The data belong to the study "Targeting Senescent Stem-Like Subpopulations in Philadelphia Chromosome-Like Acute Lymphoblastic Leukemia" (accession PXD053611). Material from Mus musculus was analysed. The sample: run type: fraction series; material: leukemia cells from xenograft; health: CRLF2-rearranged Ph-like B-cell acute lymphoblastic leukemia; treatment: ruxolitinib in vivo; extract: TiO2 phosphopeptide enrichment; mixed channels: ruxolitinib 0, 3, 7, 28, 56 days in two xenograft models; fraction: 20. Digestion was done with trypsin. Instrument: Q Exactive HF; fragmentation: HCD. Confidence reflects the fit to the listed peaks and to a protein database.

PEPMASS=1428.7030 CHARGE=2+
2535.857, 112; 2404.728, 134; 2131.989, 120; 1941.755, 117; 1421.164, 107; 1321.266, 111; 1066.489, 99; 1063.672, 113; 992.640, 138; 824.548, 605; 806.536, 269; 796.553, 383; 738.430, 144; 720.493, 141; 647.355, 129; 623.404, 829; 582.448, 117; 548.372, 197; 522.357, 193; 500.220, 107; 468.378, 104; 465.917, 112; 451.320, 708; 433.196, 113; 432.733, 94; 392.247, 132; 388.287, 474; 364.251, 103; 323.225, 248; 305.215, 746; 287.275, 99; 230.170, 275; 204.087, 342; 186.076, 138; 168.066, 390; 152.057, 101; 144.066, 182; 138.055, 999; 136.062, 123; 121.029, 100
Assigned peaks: 305.215 is cleaved tag; 364.251 is a1; 392.247 is b1; 451.320 is y1; 522.357 is y2; 623.404 is y3; 738.430 is y4; 796.553 is a2; 806.536 is b2-H2O; 824.548 is b2; 992.640 is b4; 1063.672 is b5
Top candidate: (+304.21)-SK(+304.21)PAAADS(+79.97)EGEEEEDTAK(+304.21)
Probability: 90%
Mods: a TMTpro tag on the N-terminus, a TMTpro tag on K2, phosphorylation on S8 and a TMTpro tag on K18
Elemental formula: C98[13C]21H194N23[15N]6O48P
Calculated mass: 2855.3895 Da
Precursor mass error: +0.7 ppm
Cleavages seen: 8 of 17
Neutral mass: 2855.391 Da